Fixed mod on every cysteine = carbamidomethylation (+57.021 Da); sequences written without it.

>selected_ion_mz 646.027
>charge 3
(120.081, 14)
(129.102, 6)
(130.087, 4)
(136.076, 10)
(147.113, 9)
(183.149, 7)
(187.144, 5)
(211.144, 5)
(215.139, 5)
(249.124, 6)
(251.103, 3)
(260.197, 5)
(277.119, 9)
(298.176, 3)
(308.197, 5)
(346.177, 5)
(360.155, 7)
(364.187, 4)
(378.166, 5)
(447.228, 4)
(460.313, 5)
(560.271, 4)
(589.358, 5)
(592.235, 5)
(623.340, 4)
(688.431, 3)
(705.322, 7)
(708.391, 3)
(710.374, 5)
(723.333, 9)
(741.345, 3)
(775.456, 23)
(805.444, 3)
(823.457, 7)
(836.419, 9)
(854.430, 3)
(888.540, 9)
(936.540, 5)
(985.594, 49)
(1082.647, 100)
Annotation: Imm-F at 120.08, y1-H2O at 129.10, y1-NH3 at 130.09, Imm-Y at 136.08, y1 at 147.11, internal LP-CO at 183.15, y3++ at 187.14, internal LP at 211.14, internal TL at 215.14, a2 at 249.12, internal SY at 251.10, y2 at 260.20, b2 at 277.12, internal PLS at 298.18, internal LPP at 308.20, internal LSY-H2O at 346.18, b3-H2O at 360.16, internal LSY at 364.19, b3 at 378.17, y4 at 460.31, b5-H2O at 560.27, y5 at 589.36, internal PPLSVE at 623.34, y6 at 688.43, b6-H2O at 723.33, b6 at 741.35, y7 at 775.46, b7-H2O at 836.42, b7 at 854.43, y8 at 888.54, y9 at 985.59, y10 at 1082.65
Best hit: FETLSYLPPLSVESLLK (prob. 99%)
Molecular formula: C92H146N18O27
Theoretical neutral mass: 1935.0605 Da
Intensity explained: 90%
Cleavages seen: 13 of 16
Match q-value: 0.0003

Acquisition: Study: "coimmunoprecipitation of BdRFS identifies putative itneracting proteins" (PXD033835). organism=Brachypodium distachyon. Sample details: material: leaf; health: healthy; extract: co-immunoprecipitation eluate, in-gel trypsin digest. Enzyme: trypsin. Instrument for these spectra: Q Exactive HF. Peaks come from MaxQuant's processed lists, in which most multiply charged fragments are given as 1+.